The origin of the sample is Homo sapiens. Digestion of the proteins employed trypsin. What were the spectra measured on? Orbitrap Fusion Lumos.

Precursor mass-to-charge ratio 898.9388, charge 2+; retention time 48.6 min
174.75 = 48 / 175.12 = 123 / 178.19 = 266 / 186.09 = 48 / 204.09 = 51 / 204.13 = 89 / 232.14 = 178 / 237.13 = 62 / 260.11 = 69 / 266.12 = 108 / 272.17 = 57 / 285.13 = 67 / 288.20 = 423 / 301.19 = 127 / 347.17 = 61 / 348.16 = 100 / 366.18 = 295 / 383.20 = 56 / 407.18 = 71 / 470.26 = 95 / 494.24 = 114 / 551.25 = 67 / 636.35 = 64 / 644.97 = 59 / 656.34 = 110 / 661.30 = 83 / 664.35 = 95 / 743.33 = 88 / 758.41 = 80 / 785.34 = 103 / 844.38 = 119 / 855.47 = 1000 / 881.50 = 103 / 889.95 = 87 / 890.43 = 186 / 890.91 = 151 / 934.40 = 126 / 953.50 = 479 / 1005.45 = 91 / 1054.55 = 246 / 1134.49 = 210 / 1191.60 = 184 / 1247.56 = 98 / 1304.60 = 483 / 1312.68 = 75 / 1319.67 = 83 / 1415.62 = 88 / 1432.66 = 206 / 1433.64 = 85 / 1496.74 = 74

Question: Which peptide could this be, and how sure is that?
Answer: VC(+57.02)FAQHTPSLPAESPR
Estimated probability: 0.99
Other possibilities: none

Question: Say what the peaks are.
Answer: 175.12 -> y1; 260.11 -> b2; 272.17 -> y2; 347.17 -> internal FAQ; 407.18 -> b3; 656.34 -> y6; 743.33 -> b6; 844.38 -> b7; 889.95 -> parent-H2O++; 890.43 -> parent-NH3++; 953.50 -> y9; 1054.55 -> y10; 1191.60 -> y11; 1319.67 -> y12

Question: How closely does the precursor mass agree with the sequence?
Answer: The error is -2.5 ppm, given a calculated m/z of 898.9411.

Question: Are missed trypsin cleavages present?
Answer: No site was missed.

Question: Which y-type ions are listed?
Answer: y1, y2, y6, y9, y10, y11 and y12.

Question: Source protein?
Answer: H(+)/Cl(-) exchange transporter 3 (CLCN3, P51790), residues 732 to 747.